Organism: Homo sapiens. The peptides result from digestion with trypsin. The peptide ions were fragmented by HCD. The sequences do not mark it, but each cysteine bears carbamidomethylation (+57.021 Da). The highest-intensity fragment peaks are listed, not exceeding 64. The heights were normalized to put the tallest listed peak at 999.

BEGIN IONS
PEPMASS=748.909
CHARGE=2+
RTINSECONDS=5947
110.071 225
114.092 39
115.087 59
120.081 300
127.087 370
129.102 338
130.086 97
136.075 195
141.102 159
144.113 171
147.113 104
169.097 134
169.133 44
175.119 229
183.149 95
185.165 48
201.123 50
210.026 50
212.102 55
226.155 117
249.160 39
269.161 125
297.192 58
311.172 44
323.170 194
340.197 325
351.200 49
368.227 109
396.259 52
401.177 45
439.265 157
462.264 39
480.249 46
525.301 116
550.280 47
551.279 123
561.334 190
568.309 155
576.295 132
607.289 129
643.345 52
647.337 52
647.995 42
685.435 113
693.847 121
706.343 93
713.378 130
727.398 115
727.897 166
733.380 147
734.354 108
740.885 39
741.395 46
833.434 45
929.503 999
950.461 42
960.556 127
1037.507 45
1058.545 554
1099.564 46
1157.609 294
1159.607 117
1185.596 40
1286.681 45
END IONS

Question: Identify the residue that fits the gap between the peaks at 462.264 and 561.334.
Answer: The step is 99.070; valine (V) has residue mass 99.068 and matches it.

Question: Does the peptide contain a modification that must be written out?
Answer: Affirmative: carbamylation on the N-terminus.

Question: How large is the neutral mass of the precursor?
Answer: It is 1495.803 Da, since (m/z − 1.00728) × 2 gives that value.

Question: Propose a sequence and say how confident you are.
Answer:
1) [+43.0058]-APKVEPVGDVVSTR 0.99

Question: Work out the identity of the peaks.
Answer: y1 at 175.119 | y4 at 462.264 | y5 at 561.334 | y7 at 733.380 | y9 at 929.503 | y10 at 1058.545 | y11 at 1157.609 | b2 at 212.102 | b3 at 340.197 | b4 at 439.265 | b5 at 568.309 | b3-NH3 at 323.170 | b5-NH3 at 551.279 | PK internal at 226.155

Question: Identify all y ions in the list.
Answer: y1, y4, y5, y7, y9, y10 and y11.